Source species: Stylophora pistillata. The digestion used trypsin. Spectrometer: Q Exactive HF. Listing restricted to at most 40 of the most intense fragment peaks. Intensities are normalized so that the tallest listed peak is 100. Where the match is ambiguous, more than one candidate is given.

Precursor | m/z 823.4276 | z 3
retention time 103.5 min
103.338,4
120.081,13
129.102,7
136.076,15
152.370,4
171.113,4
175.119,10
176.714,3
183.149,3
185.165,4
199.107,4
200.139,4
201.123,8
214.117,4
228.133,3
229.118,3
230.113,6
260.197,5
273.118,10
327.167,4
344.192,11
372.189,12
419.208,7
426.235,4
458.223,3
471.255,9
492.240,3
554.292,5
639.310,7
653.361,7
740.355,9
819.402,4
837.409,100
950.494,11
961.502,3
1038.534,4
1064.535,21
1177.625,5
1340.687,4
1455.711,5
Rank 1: GTNVVTVTQIDYLNIPTFTTDR, probability 0.99
Mods: none
Theoretical neutral mass: 2467.2595 Da
Intensity explained: 88%
Backbone bonds with an ion: 13 of 21
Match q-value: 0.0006
Observed mass: 2467.261 Da
Annotated peaks:
103.338,4 "unassigned"
120.081,13 "immonium F"
129.102,7 "unassigned"
136.076,15 "immonium Y"
152.370,4 "unassigned"
171.113,4 "int PT-CO"
175.119,10 "y1+"
176.714,3 "unassigned"
183.149,3 "unassigned"
185.165,4 "unassigned"
199.107,4 "int PT"
200.139,4 "int LN-CO"
201.123,8 "int VT"
214.117,4 "int NV"
228.133,3 "int LN"
229.118,3 "int ID"
230.113,6 "int TQ"
260.197,5 "unassigned"
273.118,10 "b3+"
327.167,4 "unassigned"
344.192,11 "a4+"
372.189,12 "b4+"
419.208,7 "y7++"
426.235,4 "int NIPT"
458.223,3 "int TQID"
471.255,9 "b5+"
492.240,3 "y4+"
554.292,5 "b6-H2O+"
639.310,7 "y5+"
653.361,7 "b7-H2O+"
740.355,9 "y6+"
819.402,4 "y7-H2O+"
837.409,100 "y7+"
950.494,11 "y8+"
961.502,3 "unassigned"
1038.534,4 "unassigned"
1064.535,21 "y9+"
1177.625,5 "y10+"
1340.687,4 "y11+"
1455.711,5 "y12+"